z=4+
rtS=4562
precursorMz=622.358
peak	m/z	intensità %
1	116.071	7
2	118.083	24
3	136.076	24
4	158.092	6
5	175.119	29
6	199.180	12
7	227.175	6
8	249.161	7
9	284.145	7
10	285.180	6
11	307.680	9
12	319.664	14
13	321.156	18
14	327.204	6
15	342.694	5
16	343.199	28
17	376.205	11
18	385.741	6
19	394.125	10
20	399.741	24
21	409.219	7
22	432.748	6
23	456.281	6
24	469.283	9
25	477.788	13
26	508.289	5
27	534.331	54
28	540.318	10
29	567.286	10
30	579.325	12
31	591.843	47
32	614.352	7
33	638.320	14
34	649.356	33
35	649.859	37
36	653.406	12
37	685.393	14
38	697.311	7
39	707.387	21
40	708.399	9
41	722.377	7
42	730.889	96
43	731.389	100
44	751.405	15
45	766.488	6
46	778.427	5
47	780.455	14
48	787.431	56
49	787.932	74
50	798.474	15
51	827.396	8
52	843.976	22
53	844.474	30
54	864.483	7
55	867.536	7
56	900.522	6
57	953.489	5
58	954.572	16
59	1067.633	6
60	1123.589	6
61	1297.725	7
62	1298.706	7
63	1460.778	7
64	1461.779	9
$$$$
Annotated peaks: 175.119: y1 +R, 409.219: y3 +AY, 508.289: y4 +V, 579.325: y5 +A, 707.387: y6 +Q, 867.536: y7 +K[Dimethyl:2H(4)], 954.572: y8 +S, 477.788: y8++, 534.331: y9++ +L, 591.843: y10++ +D, 649.356: y11++ +D, 1460.778: y12 +Y, 730.889: y12++, 787.431: y13++ +I, 843.976: y14++ +I, 900.522: y15++ +L, 780.455: y20+++, 158.092: y1-NH3, 321.156: y2-NH3, 722.377: y12-NH3++, 778.427: y13-H2O++, 199.180: int. LI-CO, 227.175: int. LI, 394.125: int. YDD, 469.283: int. NGK[Dimethyl:2H(4)]H, 136.076: Y immonium, 649.859: y11++ iso1, 731.389: y12++ iso1, 787.932: y13++ iso1, 844.474: y14++ iso1, 1461.779: y12 iso1
Sequence: [Dimethyl:2H(4)]-DNGK[Dimethyl:2H(4)]HALIIYDDLSK[Dimethyl:2H(4)]QAVAYR
Match confidence: strong
Modified residues: a deuterated dimethyl label on the N-terminus, a deuterated dimethyl label on K4 and a deuterated dimethyl label on K15; Chemical formula: C112H168[2H]12N30O33; Calculated monoisotopic mass: 2485.4082 Da; Explained intensity: 70%; From protein: ATP synthase F(1) complex subunit alpha, mitochondrial (Atp5f1a, Q03265); Location: 302-322; Order not fixed by the main ion series: N2-A6, A19-Y20

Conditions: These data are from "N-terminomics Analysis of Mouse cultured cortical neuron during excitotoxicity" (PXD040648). Organism: Mus musculus. Sample conditions: strain: C57BL/6; material: primary cortical neurons (embryonic, 7 days in vitro); medium: neurobasal medium with B27; extract: N-terminal peptide enrichment (TAILS); fraction: fraction 2. The protein sample was treated with trypsin for digestion. Acquisition: HCD on LTQ Orbitrap.